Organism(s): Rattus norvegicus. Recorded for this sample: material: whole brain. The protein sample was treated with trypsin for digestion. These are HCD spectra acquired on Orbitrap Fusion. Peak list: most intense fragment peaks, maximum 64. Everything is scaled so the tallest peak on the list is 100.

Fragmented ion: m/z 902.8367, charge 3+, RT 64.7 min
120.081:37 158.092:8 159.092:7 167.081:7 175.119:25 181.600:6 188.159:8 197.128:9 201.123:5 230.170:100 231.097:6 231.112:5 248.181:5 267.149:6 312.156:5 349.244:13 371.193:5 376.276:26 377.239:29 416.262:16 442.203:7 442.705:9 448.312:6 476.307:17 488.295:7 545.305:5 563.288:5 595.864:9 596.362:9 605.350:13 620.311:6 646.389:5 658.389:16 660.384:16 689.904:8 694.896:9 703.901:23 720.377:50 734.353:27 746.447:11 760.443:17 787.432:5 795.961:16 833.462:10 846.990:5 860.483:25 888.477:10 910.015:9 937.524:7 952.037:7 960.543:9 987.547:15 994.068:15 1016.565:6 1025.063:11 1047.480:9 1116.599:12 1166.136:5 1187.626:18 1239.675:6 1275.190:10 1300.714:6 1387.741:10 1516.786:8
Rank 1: (+229.16)-FVEDLK(+229.16)ESIAEVTELEQIR (99%)
Modifications: a TMT 6/10/11-plex tag on the N-terminus and a TMT 6/10/11-plex tag on K6
Elemental formula: C115[13C]8H202N26[15N]2O39
Monoisotopic mass: 2705.4893 Da
Error: -0.4 ppm
Intensity explained: 74%
Bonds covered: 17 of 18
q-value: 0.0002
Source protein: IQ motif and SEC7 domain-containing protein 3 (Iqsec3, Q76M68)
Species: Rattus norvegicus
Precursor neutral mass: 2705.488 Da
Residues whose order the peaks leave open: Q17-I18
Identified fragments: 175.119 = y1, 416.262 = y3, 545.305 = y4, 658.389 = y5, 787.432 = y6, 888.477 = y7, 987.547 = y8, 1116.599 = y9, 1187.626 = y10, 1300.714 = y11, 1387.741 = y12, 1516.786 = y13, 937.524 = y14^2, 994.068 = y15^2, 377.239 = b1, 476.307 = b2, 605.350 = b3, 720.377 = b4, 833.462 = b5, 595.864 = b6^2, 660.384 = b7^2, 703.901 = b8^2, 760.443 = b9^2, 795.961 = b10^2, 860.483 = b11^2, 910.015 = b12^2, 960.543 = b13^2, 1025.063 = b14^2, 158.092 = y1-NH3, 694.896 = b8-H2O^2, 349.244 = a1, 448.312 = a2, 201.123 = internal SI, 231.097 = internal TE, 371.193 = internal LEQ, 120.081 = immonium F, 230.170 = cleaved tag, 596.362 = b6^2 isotope